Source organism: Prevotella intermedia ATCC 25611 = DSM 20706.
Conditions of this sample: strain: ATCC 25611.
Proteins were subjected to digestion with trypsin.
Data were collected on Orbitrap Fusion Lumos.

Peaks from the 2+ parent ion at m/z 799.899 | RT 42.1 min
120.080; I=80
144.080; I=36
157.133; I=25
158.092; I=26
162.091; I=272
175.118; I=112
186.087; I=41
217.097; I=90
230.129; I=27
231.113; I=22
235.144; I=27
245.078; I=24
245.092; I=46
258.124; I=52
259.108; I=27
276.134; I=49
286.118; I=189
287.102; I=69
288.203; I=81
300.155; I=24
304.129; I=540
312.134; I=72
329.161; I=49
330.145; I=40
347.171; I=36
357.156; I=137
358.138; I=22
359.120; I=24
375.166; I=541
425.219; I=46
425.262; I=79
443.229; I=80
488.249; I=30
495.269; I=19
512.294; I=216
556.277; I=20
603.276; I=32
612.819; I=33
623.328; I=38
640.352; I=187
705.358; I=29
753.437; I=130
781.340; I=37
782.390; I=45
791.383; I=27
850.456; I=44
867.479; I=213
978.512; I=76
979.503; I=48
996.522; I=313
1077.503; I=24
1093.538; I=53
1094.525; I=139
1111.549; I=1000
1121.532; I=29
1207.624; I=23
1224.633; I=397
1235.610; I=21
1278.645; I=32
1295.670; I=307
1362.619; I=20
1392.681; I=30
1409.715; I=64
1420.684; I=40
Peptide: [Acetyl]-FNAIDENLQSHLR [moderate, 80%]
Observed mass: 1597.783 Da
Peak assignments:
y_1	175.118
y_2	288.203
y_3	425.262
y_4	512.294
y_5	640.352
y_6	753.437
y_7	867.479
y_8	996.522
y_9	1111.549
y_9^2+	556.277
y_10	1224.633
y_10^2+	612.819
y_11	1295.670
y_12	1409.715
y_12^2+	705.358
b_2	304.129
b_3	375.166
b_4	488.249
b_5	603.276
y_1-NH3	158.092
y_4-NH3	495.269
y_5-NH3	623.328
y_7-NH3	850.456
y_8-H2O	978.512
y_8-NH3	979.503
y_9-H2O	1093.538
y_9-NH3	1094.525
y_11-NH3	1278.645
y_12-NH3	1392.681
b_2-H2O	286.118
b_2-NH3	287.102
b_3-H2O	357.156
b_3-NH3	358.138
a_1	162.091
a_2	276.134
a_3	347.171
p-NH3^2+	791.383
NA internal	186.087
DE internal	245.078
AID internal	300.155
DEN internal	359.120
immonium F	120.080